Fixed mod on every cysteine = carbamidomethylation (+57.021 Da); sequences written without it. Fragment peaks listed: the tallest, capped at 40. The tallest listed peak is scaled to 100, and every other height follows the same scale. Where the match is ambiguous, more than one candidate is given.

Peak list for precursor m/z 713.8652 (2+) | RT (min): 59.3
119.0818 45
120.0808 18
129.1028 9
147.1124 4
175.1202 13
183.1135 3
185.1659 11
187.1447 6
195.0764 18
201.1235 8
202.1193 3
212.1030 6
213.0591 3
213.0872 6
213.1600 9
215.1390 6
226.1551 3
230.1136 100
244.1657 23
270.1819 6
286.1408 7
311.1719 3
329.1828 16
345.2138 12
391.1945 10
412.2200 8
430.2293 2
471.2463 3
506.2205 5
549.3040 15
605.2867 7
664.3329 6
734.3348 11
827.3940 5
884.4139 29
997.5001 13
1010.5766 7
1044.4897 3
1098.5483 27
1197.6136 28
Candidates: {"TQVTLGYDGFTPK": 0.99}
Chemical formula: C65H99N15O21 | Calculated mass: 1425.7140 Da | Explained intensity: 69% | Backbone bonds with an ion: 10 of 12 | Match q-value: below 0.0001 | Measured neutral mass: 1425.716 Da
Peaks accounted for: 120.0808 [immonium F]; 129.1028 [y1-18]; 147.1124 [y1]; 183.1135 [internal-VT-18]; 187.1447 [internal-TL-28]; 201.1235 [internal-VT]; 202.1193 [a2]; 212.1030 [b2-18]; 213.0872 [b2-17]; 215.1390 [internal-TL]; 226.1551 [y2-18]; 230.1136 [b2]; 244.1657 [y2]; 311.1719 [b3-18]; 329.1828 [b3]; 345.2138 [y3]; 412.2200 [b4-18]; 430.2293 [b4]; 549.3040 [y5]; 664.3329 [y6]; 827.3940 [y7]; 884.4139 [y8]; 997.5001 [y9]; 1098.5483 [y10]; 1197.6136 [y11]

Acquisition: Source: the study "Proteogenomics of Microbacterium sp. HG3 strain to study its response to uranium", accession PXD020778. Organism: Microbacterium sp. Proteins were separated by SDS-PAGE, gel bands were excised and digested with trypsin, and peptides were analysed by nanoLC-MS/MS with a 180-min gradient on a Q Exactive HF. Sample details: strain: HG3. The digesting enzyme was trypsin. Spectrometer: Q Exactive HF.